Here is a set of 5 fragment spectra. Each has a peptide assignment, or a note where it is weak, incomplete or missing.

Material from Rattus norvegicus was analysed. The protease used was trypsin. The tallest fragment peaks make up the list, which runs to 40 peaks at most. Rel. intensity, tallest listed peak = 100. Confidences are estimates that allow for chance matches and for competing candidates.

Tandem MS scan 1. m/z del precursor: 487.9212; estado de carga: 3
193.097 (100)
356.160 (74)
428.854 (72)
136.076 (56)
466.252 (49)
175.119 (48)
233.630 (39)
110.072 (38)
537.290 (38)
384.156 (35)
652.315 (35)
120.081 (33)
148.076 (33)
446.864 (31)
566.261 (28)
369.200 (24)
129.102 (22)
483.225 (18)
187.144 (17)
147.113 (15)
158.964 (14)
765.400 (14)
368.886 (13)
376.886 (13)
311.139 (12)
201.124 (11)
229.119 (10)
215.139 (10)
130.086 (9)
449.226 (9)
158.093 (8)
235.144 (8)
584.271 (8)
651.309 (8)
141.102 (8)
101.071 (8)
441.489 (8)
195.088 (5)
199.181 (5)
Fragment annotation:
| m/z | ion |
|---|---|
| 175.119 | y1 +R |
| 369.200 | y3 +GH |
| 466.252 | y4 +P |
| 233.630 | y4(2+) |
| 537.290 | y5 +A |
| 652.315 | y6 +D |
| 765.400 | y7 +I |
| 384.156 | b2 +(cam)-YY |
| 483.225 | b3 +V |
| 584.271 | b4 +T |
| 158.093 | y1-NH3 |
| 449.226 | y4-NH3 |
| 566.261 | b4-H2O |
| 193.097 | a1 |
| 356.160 | a2 |
| 187.144 | internal TI-CO |
| 195.088 | internal GH |
| 201.124 | internal VT |
| 215.139 | internal TI |
| 229.119 | internal ID |
| 110.072 | imm H |
| 136.076 | imm Y |
Putative peptide: (cam)-YYVTIIDAPGHR
Posterior probability: 75%

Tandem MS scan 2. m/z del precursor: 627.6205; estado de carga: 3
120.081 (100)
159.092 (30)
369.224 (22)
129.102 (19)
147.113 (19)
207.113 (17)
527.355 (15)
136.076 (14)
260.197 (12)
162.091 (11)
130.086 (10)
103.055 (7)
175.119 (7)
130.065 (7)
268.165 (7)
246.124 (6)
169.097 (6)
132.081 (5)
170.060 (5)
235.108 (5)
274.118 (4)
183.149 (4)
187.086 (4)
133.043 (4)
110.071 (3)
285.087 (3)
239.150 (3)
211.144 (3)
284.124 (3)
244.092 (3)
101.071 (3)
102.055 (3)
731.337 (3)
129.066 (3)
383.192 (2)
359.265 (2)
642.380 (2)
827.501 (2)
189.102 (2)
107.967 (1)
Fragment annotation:
| m/z | ion |
|---|---|
| 147.113 | y1 +K |
| 260.197 | y2 +I |
| 359.265 | y3 +V |
| 527.355 | y5 +PA |
| 642.380 | y6 +D |
| 827.501 | y8 +GK |
| 235.108 | b2 +FS |
| 129.102 | y1-H2O |
| 130.086 | y1-NH3 |
| 207.113 | a2 |
| 169.097 | internal PA |
| 246.124 | internal SW-CO |
| 268.165 | internal PAV |
| 274.118 | internal SW |
| 284.124 | internal DPA |
| 383.192 | internal DPAV |
| 102.055 | imm E |
| 120.081 | imm F |
| 133.043 | imm C(cam) |
| 159.092 | imm W |
Putative peptide: FSWDNC(cam)DEGKDPAVIK
Posterior probability: 90%

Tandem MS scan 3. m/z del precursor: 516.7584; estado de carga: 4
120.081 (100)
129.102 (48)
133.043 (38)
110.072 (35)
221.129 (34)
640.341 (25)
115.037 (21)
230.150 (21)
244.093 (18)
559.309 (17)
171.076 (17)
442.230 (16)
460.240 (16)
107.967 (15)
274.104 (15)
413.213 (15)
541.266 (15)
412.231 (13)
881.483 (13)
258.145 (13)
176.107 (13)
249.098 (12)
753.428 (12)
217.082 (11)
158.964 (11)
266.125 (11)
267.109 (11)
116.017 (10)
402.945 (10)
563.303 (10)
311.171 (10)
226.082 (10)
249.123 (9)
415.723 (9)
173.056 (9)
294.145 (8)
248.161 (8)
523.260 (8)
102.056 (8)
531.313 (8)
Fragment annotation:
| m/z | ion |
|---|---|
| 412.231 | y3 +HQK |
| 640.341 | y5 +VQ(deam) |
| 753.428 | y6 +L |
| 881.483 | y8 +GA |
| 230.150 | b2 +KT |
| 460.240 | b4 +ET |
| 559.309 | b5 +V |
| 129.102 | y1-H2O |
| 258.145 | y2-NH3 |
| 523.260 | y4-H2O |
| 442.230 | b4-H2O |
| 531.313 | a5 |
| 173.056 | internal DG |
| 217.082 | internal TD |
| 221.129 | internal TF-CO |
| 244.093 | internal DGA |
| 249.123 | internal TF |
| 266.125 | internal HQ |
| 267.109 | internal Q(deam)H |
| 274.104 | internal TDG |
| 102.056 | imm E |
| 110.072 | imm H |
| 120.081 | imm F |
| 133.043 | imm C(cam) |
Putative peptide: KTETVC(cam)TFTDGALVQ(deam)HQK
Posterior probability: 65%
Next best: KTETVC(cam)TFTDGALVQHQ(deam)K, probability 25%

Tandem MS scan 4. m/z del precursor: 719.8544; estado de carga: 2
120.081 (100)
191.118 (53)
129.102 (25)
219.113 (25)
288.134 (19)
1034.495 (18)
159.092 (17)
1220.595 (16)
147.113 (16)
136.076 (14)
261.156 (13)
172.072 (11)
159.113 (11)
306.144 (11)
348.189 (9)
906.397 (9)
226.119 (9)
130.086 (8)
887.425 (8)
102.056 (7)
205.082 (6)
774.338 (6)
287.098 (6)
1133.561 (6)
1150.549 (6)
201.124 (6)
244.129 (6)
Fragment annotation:
| m/z | ion |
|---|---|
| 147.113 | y1 +K |
| 261.156 | y2 +N |
| 774.338 | y6 |
| 887.425 | y7 +L |
| 1034.495 | y8 +F |
| 1133.561 | y9 +V |
| 1220.595 | y10 +S |
| 219.113 | b2 +AF |
| 306.144 | b3 +S |
| 129.102 | y1-H2O |
| 130.086 | y1-NH3 |
| 244.129 | y2-NH3 |
| 288.134 | b3-H2O |
| 191.118 | a2 |
| 120.081 | imm F |
Putative peptide: AFSVFLFNTENK + a sodium ion in place of a proton (+21.982 Da) (site open)
Posterior probability: 90%

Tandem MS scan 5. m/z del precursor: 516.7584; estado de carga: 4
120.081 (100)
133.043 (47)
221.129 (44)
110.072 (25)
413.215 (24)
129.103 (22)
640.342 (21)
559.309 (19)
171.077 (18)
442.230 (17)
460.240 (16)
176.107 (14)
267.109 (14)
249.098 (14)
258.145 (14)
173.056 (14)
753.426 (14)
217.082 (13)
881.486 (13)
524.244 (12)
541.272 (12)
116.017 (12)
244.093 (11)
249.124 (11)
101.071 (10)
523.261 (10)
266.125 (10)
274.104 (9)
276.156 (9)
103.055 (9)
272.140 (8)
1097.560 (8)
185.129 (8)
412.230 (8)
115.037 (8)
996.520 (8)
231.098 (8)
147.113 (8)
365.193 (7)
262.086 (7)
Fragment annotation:
| m/z | ion |
|---|---|
| 147.113 | y1 +K |
| 276.156 | y2 +Q(deam) |
| 413.215 | y3 +H |
| 541.272 | y4 +Q |
| 640.342 | y5 +V |
| 753.426 | y6 +L |
| 881.486 | y8 +GA |
| 996.520 | y9 +D |
| 1097.560 | y10 +T |
| 460.240 | b4 |
| 559.309 | b5 +V |
| 129.103 | y1-H2O |
| 258.145 | y2-H2O |
| 523.261 | y4-H2O |
| 524.244 | y4-NH3 |
| 442.230 | b4-H2O |
| 173.056 | internal DG |
| 185.129 | internal AL |
| 217.082 | internal TD |
| 221.129 | internal TF-CO |
| 231.098 | internal TE |
| 244.093 | internal DGA |
| 249.124 | internal TF |
| 262.086 | internal C(cam)T |
| 266.125 | internal QH |
| 267.109 | internal HQ(deam) |
| 274.104 | internal TDG |
| 365.193 | internal VQH |
| 101.071 | imm Q |
| 110.072 | imm H |
| 120.081 | imm F |
| 133.043 | imm C(cam) |
Putative peptide: KTETVC(cam)TFTDGALVQHQ(deam)K
Posterior probability: 95%